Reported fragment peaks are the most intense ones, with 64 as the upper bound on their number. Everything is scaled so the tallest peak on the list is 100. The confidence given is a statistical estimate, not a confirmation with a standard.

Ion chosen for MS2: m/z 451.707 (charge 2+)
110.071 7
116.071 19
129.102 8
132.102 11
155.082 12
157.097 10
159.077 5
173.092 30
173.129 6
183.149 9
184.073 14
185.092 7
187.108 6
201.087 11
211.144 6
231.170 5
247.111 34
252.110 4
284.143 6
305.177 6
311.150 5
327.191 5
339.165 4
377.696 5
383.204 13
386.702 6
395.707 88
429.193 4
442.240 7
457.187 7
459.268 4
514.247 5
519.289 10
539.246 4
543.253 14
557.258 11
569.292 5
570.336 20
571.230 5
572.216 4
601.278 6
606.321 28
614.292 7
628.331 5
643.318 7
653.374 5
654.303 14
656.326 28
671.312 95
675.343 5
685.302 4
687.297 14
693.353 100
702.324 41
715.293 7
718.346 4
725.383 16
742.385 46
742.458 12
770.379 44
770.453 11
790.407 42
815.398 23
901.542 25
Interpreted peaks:
  110.071 Imm-H
  132.102 y1
  173.092 a2
  201.087 b2
  383.204 y3
  514.247 y4
  601.278 y5
  685.302 y6-NH3
  702.324 y6
Call: AETSMHNL
Match probability: 0.90
Modifications: none
Elemental formula: C36H59N11O14S
Matched intensity: 13%
Backbone bonds with an ion: 5 of 7
Source protein: Endophilin-A2 (SH3GL1, Q99961)
Residues: 197-204
Species: Homo sapiens
Measured neutral mass: 901.399 Da

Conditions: The material is from Homo sapiens. Experimental condition: material: primary tumor tissue (large intestine); clinical group: colorectal adenocarcinoma; extract: HLA class I peptides (W6/32 immunoprecipitation). Enzyme: none (no digestion step). Instrument: Orbitrap Ascend.